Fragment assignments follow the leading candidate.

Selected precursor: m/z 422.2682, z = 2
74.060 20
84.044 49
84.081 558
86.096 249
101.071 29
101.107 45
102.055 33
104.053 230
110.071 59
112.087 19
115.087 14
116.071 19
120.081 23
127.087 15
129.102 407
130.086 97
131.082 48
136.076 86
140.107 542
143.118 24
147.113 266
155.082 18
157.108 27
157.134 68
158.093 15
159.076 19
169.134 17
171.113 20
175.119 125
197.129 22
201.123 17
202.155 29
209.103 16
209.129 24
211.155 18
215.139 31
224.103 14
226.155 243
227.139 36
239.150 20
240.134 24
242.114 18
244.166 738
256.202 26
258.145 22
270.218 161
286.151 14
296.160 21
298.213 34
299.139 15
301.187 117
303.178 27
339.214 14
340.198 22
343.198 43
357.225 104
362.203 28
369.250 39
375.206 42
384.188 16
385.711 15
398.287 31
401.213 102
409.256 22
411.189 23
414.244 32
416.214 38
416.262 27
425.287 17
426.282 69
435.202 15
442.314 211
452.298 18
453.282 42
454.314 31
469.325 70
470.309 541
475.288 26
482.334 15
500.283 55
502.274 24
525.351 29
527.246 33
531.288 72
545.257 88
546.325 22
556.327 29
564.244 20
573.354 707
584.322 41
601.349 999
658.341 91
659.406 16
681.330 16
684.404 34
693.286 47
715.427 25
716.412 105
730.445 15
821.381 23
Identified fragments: imm(K-NH3) at 84.081 | y1-H2O at 129.102 | y1 at 147.113 | imm(L/I) at 86.096 | a2 at 270.218 | y1-NH3 at 130.086 | imm(Q-NH3) at 84.044 | imm(K) at 101.107 | b3 at 369.250 | b2 at 298.213 | imm(Q) at 101.071 | y4 at 475.288 | y2-NH3 at 258.145 | y5 at 546.325 | imm(T) at 74.060 | y6 at 730.445
Proposed peptides:
1. IK[Propionyl]AVTQK, probability 35%
Measured neutral mass: 842.522 Da

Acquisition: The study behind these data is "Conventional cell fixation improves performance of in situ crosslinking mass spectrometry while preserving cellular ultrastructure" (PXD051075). Species in the dataset: Escherichia coli and Homo sapiens. Sample details: strain: A549; material: cells; treatment: 4% formaldehyde fixation; dose: 1 mM labeling reagent; time: 30 min labeling; medium: Ham's F-12K with 10% FBS. Digestion was done with trypsin. The instrument in this experiment was Orbitrap Eclipse; ions were fragmented by HCD.